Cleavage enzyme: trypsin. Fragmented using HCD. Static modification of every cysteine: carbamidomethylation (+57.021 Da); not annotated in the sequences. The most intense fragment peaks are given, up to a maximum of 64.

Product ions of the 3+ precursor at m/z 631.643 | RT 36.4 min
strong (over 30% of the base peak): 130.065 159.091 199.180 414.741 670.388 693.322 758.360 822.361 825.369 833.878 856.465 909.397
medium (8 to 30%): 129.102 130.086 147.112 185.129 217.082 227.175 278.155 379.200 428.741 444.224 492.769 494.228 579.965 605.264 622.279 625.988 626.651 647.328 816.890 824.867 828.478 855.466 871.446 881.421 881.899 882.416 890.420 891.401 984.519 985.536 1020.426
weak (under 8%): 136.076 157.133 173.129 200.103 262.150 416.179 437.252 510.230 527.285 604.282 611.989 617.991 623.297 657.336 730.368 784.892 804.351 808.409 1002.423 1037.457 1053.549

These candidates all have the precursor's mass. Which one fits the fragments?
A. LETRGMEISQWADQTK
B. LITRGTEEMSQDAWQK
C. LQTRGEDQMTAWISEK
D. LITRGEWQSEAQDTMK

Which one? D, LITRGEWQSEAQDTMK.

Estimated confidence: secure
Peaks accounted for: y1-H2O at 129.102; y1-NH3 at 130.086; y1 at 147.112; imm. W at 159.091; a2 at 199.180; AQ internal at 200.103; SE internal at 217.082; b2 at 227.175; y2 at 278.155; y3 at 379.200; QSEA internal at 416.179; b7^2+ at 428.741; b8^2+ at 492.769; y4 at 494.228; y9-H2O^2+ at 510.230; y5-H2O at 604.282; y5-NH3 at 605.264; y5 at 622.279; b6 at 670.388; y6 at 693.322; y7-H2O at 804.351; y7 at 822.361; y14-H2O^2+ at 824.867; y14-NH3^2+ at 825.369; y14^2+ at 833.878; b7 at 856.465; y15-H2O^2+ at 881.421; y15-NH3^2+ at 881.899; y15^2+ at 890.420; y8 at 909.397; b8 at 984.519; y9-NH3 at 1020.426; y9 at 1037.457; b9-H2O at 1053.549